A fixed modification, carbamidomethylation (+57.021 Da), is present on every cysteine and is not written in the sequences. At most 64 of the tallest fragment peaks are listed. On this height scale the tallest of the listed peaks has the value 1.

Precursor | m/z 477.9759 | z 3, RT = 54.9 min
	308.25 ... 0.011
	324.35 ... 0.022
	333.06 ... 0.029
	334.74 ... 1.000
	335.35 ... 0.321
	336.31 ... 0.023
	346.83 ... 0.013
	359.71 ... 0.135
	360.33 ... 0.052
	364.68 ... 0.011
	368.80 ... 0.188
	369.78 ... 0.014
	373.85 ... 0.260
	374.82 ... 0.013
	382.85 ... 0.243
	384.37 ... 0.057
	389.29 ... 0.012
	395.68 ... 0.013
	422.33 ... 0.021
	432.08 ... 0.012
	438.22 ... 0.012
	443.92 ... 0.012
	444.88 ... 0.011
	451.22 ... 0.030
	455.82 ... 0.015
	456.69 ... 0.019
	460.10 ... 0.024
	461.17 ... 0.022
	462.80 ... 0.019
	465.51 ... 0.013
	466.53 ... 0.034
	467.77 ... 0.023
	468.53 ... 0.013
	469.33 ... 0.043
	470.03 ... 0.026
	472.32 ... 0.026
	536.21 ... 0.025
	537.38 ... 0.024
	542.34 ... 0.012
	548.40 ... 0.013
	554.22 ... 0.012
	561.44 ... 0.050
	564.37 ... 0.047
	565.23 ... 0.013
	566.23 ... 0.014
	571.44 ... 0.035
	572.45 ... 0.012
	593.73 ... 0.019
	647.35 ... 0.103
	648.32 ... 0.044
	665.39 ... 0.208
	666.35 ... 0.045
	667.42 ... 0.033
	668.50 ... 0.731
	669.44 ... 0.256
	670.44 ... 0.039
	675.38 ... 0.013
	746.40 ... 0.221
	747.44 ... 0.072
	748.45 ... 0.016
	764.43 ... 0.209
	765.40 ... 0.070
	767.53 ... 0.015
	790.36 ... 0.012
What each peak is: 571.44 -> y5, 668.50 -> y6, 334.74 -> y6²⁺, 384.37 -> y7²⁺, 564.37 -> b5, 665.39 -> b6, 764.43 -> b7, 382.85 -> b7²⁺, 647.35 -> b6-H2O, 746.40 -> b7-H2O, 373.85 -> b7-H2O²⁺, 565.23 -> b5 iso1, 572.45 -> y5 iso1, 648.32 -> b6-H2O iso1, 666.35 -> b6 iso1, 669.44 -> y6 iso1, 747.44 -> b7-H2O iso1, 765.40 -> b7 iso1
Candidates:
1) VVHEVTVPVLLVK [99%]
Chemical formula: C68H118N16O17 | Precursor mass error: +13.8 ppm | Explained intensity: 70% | Bonds covered: 4 of 12 | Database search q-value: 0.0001 | Stretches of unproven order: V1-V5, V9-K13

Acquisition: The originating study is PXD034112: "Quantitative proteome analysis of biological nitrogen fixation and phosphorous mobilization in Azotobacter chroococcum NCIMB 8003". Experimental condition: organism: Azotobacter chroococcum; strain: NCIMB 8003; material: cells. Enzymatic digestion was performed using trypsin. Fragmentation was carried out by CID, with Orbitrap Fusion as the instrument. Expect fragment mass errors of up to 0.5 m/z.